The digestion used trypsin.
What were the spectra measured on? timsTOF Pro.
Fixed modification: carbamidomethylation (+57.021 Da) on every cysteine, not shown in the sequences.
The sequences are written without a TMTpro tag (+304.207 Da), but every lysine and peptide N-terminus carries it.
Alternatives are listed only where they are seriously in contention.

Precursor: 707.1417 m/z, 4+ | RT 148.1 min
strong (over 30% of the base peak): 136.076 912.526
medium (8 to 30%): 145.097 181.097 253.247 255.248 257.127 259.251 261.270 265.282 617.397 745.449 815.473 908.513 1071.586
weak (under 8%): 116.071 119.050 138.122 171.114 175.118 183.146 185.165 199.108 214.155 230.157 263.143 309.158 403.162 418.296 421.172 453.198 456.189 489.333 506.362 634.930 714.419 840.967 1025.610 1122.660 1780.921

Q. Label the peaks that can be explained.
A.
  175.118 y1 +R
  714.419 y6
  815.473 y7 +T
  912.526 y8 +P
  1025.610 y9 +I
  1122.660 y10 +P
  418.296 b1 +L
  489.333 b2 +A
  617.397 b3 +Q
  745.449 b4 +Q
  908.513 b5 +Y
  1071.586 b6 +Y
  171.114 int PT-CO
  181.097 int PT-H2O
  199.108 int PT
  403.162 int YQE-H2O
  421.172 int YQE
  136.076 Y immonium

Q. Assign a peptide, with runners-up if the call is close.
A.
#1 LAQQYYLVYQEPIPTAQLVQR	99%

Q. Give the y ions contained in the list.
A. y1, y6, y7, y8, y9 and y10.

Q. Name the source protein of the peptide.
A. Proteasome subunit alpha type-2 (Psma2, A0A8C2N0W5), residues 110 to 130.